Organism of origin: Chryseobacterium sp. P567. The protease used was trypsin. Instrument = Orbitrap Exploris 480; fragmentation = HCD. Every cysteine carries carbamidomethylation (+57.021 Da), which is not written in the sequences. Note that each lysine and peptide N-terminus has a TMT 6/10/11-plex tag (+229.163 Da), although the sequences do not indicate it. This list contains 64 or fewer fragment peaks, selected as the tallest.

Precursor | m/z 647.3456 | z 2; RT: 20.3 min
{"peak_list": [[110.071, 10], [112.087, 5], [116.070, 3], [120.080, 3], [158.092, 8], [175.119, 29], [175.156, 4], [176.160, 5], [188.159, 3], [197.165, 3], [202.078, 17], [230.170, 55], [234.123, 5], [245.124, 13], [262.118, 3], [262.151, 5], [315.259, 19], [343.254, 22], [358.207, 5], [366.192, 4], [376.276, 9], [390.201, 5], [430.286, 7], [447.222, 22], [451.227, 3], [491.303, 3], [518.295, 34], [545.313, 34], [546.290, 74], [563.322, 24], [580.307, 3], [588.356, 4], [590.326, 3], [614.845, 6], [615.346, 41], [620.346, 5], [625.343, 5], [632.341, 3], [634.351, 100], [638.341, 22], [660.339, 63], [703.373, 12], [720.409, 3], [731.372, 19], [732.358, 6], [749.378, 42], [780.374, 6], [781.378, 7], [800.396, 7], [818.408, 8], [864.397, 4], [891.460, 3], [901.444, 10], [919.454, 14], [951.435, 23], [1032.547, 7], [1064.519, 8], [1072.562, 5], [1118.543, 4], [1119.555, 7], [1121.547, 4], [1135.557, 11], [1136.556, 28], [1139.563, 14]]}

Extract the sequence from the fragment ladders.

Converting the precursor at m/z 647.3456 (2+) to neutral mass gives 1292.677 Da.

y ions, from the C-terminus, starting at water plus a proton (19.018):
y1 175.119: +156.101 = R
y2 262.151: +87.032 = S
y? 634.351: +372.200 = a gap, left open
y? 749.378: +115.027 = perhaps D
y? 864.397: +115.019 = D
y? 951.435: +87.038 = S
MH+ minus the last y ion: 342.25 = L/I with the terminal +229.16

b ladder, read from the N-terminal end, beginning with a proton (1.007):
b1 343.254: +342.247 = L/I with the terminal +229.16
b2 430.286: +87.032 = S
b3 545.313: +115.027 = D
b4 660.339: +115.026 = perhaps D
b5 731.372: +71.033 = A
b6 818.408: +87.036 = S
b7 919.454: +101.046 = T
b8 1032.547: +113.093 = L/I
From the last b ion to the whole peptide (MH+, less water): 243.13 = a gap that may be R + S (this step gives no order)

These singly charged ions give only part of the sequence: LSD{115.026}ASTLSR. L stands for leucine or isoleucine, which have the same mass.

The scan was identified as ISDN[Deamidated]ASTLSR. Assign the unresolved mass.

Gap 115.026 -> N[Deamidated] (115.027)
Calculated mass 1292.677 Da; observed 1292.677 Da.

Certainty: 0.99
Matched peaks:
| m/z | ion |
|---|---|
| 112.087 | imm. R-NH3 |
| 158.092 | y1-NH3 |
| 175.119 | y1 |
| 230.170 | whole tag |
| 245.124 | y2-NH3 |
| 262.151 | y2 |
| 315.259 | a1 |
| 343.254 | b1 |
| 358.207 | y3-NH3 |
| 430.286 | b2 |
| 545.313 | b3 |
| 546.290 | y5-NH3 |
| 632.341 | a4 |
| 634.351 | y6 |
| 638.341 | precursor-H2O++ |
| 660.339 | b4 |
| 731.372 | b5 |
| 732.358 | y7-NH3 |
| 749.378 | y7 |
| 800.396 | b6-H2O |
| 818.408 | b6 |
| 864.397 | y8 |
| 891.460 | a7 |
| 901.444 | b7-H2O |
| 919.454 | b7 |
| 951.435 | y9 |
| 1032.547 | b8 |